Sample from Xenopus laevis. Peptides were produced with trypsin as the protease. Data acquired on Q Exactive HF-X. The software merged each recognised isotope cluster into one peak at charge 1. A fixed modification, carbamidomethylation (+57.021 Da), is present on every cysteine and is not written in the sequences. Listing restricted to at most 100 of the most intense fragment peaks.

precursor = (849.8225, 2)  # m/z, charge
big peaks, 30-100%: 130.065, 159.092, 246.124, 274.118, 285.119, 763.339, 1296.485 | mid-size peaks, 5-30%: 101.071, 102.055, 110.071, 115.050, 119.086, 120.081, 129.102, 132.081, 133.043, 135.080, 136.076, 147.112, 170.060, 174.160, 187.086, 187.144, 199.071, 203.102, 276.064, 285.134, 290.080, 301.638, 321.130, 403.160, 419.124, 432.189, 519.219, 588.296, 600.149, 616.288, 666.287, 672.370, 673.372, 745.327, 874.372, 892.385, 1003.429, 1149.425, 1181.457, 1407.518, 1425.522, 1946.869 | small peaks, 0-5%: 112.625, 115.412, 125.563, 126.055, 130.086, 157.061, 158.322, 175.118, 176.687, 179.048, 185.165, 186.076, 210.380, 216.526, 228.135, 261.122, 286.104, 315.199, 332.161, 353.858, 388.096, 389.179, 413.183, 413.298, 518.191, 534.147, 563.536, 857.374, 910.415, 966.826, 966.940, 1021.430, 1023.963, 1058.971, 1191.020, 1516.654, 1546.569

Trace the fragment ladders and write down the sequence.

In neutral form, the 2+ precursor at m/z 849.8225 has a mass of 1697.630 Da.

With water plus a proton (19.018) as the starting point, the y ladder from the C-terminus reads:
y2 285.119: +266.101 = a gap that could be E + H
y3 432.189: +147.070 = F
y4 519.219: +87.030 = S
y5 666.287: +147.068 = F
y6 763.339: +97.052 = P
y7 892.385: +129.046 = E
y8 1021.430: +129.045 = E
y9 1181.457: +160.027 = C(+57.02)
y10 1296.485: +115.028 = D
y11 1425.522: +129.037 = E
Last y ion to MH+: 273.12 = a gap that could be C(+57.02) + L/I, or S + W

b ladder (N-terminus first), start = proton (1.007):
b2 274.118: +273.111 = a gap that could be C(+57.02) + L/I, or S + W
b3 403.160: +129.042 = E
b4 518.191: +115.031 = D

Reading, N- to C-terminus: [gap 273.111]EDCEEPFSF[gap 266.101] (unresolved stretches are given as masses).

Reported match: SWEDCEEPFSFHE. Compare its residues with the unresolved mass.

273.111 = SW (calculated 273.111)
266.101 = HE (calculated 266.102)
The peptide's calculated mass is 1697.630 Da.

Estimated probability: 99%
Ion assignments: 763.339 -> y6 | 246.124 -> a2 | 274.118 -> b2 | 159.092 -> W immonium | 285.119 -> y2 | 1296.485 -> y10 | 1425.522 -> y11 | 874.372 -> y7-H2O | 110.071 -> H immonium | 1181.457 -> y9 | 120.081 -> F immonium | 519.219 -> y4 | 290.080 -> int CE | 432.189 -> y3 | 133.043 -> C(cam) immonium | 102.055 -> E immonium | 666.287 -> y5 | 419.124 -> int CEE | 616.288 -> int PFSFH | 892.385 -> y7 | 403.160 -> b3 | 1407.518 -> y11-H2O | 745.327 -> y6-H2O | 276.064 -> int DC | 285.134 -> int FH | 518.191 -> b4 | 1021.430 -> y8 | 332.161 -> int PFS | 534.147 -> int EDCE